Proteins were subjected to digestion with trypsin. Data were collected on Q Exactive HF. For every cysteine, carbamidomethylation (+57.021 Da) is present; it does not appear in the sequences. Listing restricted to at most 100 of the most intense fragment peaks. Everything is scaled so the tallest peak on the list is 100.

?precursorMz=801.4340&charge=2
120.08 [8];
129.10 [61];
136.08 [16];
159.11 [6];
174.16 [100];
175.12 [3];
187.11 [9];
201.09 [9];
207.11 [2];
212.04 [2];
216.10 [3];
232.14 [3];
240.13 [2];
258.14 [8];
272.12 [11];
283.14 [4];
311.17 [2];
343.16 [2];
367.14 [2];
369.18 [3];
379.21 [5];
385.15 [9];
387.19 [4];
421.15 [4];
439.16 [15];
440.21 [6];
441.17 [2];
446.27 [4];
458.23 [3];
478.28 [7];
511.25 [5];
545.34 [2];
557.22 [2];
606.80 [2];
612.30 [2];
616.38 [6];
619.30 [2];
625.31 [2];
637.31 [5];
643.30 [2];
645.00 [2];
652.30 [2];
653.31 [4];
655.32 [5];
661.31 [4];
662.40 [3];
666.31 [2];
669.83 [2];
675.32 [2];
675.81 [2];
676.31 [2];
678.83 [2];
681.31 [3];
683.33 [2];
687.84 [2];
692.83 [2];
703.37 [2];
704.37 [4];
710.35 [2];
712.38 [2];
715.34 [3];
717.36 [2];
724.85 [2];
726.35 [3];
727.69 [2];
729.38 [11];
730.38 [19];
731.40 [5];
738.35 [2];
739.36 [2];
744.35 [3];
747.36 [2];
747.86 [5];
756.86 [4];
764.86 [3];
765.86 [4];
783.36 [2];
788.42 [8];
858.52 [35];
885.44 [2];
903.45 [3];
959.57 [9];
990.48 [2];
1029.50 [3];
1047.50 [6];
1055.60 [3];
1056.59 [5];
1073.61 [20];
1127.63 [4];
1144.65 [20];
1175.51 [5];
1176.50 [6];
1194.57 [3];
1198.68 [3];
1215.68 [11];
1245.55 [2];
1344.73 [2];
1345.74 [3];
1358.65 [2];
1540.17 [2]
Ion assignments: 175.12 (y1 +R), 232.14 (y2 +G), 379.21 (y3 +F), 478.28 (y4 +V), 662.40 (y6 +AL), 858.52 (y8 +PV), 959.57 (y9 +T), 1073.61 (y10 +N), 1144.65 (y11 +A), 1215.68 (y12 +A), 1344.73 (y13 +E), 187.11 (b2 +SV), 258.14 (b3 +A), 387.19 (b4 +E), 458.23 (b5 +A), 643.30 (b7 +AN), 744.35 (b8 +T), 1055.60 (y10-H2O), 1127.63 (y11-NH3), 240.13 (b3-H2O), 369.18 (b4-H2O), 440.21 (b5-H2O), 511.25 (b6-H2O), 726.35 (b8-H2O), 159.11 (a2), 272.12 (int AEA), 343.16 (int AEAA), 120.08 (F immonium)
Match: SVAEAANTPVALVFGR (99%)
Modified residues: none; Molecular formula: C71H116N20O22; Matched intensity: 32%; Backbone bonds with an ion: 12 of 15; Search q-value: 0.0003; Precursor neutral mass: 1600.853 Da; Stretches of unproven order: S1-V2, P9-V10, A11-L12